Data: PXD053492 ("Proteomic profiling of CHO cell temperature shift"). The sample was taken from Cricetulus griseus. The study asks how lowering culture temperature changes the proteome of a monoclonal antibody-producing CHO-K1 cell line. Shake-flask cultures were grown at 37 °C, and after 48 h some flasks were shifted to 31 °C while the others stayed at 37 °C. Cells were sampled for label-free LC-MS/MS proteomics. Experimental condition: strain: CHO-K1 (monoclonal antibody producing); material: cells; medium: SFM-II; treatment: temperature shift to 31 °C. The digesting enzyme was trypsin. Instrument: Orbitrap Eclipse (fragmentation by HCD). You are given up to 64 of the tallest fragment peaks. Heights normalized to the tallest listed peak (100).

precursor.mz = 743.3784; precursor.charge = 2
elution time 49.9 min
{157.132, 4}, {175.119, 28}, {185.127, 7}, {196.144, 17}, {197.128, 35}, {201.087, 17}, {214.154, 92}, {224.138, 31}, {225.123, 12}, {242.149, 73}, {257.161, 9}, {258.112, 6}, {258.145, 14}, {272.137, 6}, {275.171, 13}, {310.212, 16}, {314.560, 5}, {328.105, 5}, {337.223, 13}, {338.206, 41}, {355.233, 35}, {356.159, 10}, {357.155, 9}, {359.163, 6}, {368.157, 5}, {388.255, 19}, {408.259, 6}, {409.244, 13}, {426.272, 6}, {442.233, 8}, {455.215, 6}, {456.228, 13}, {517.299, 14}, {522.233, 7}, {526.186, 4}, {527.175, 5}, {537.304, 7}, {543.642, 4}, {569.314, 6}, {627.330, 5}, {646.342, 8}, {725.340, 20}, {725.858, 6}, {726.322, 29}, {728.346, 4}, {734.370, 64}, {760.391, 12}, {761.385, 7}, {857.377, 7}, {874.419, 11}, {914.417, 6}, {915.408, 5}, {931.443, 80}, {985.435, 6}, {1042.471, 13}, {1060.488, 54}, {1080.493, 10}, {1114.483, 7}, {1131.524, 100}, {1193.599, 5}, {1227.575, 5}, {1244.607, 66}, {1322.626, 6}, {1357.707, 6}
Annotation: 275.171 y2+, 388.255 y3+, 517.299 y4+, 646.342 y5+, 760.391 y6+, 874.419 y7+, 931.443 y8+, 1060.488 y9+, 1131.524 y10+, 1244.607 y11+, 1357.707 y12+, 242.149 b2+, 355.233 b3+, 426.272 b4+, 257.161 y2-H2O+, 258.145 y2-NH3+, 914.417 y8-NH3+, 1042.471 y9-H2O+, 522.233 y9-NH3++, 1114.483 y10-NH3+, 1227.575 y11-NH3+, 224.138 b2-H2O+, 225.123 b2-NH3+, 337.223 b3-H2O+, 338.206 b3-NH3+, 408.259 b4-H2O+, 409.244 b4-NH3+, 537.304 b5-H2O+, 1080.493 b10-H2O+, 1322.626 b12-NH3+, 214.154 a2+, 734.370 prec-H2O++, 157.132 internal-IA-CO, 185.127 internal-IA, 201.087 internal-AE
Matches:
1) QLIAEGNNEELQK | 99%
Molecular formula: C62H104N18O24
Mass error: -3.3 ppm
Matched intensity: 75%
Cleavages seen: 11 of 12
Protein's organism: Cricetulus griseus
Neutral mass: 1484.742 Da
Stretches of unproven order: Q12-K13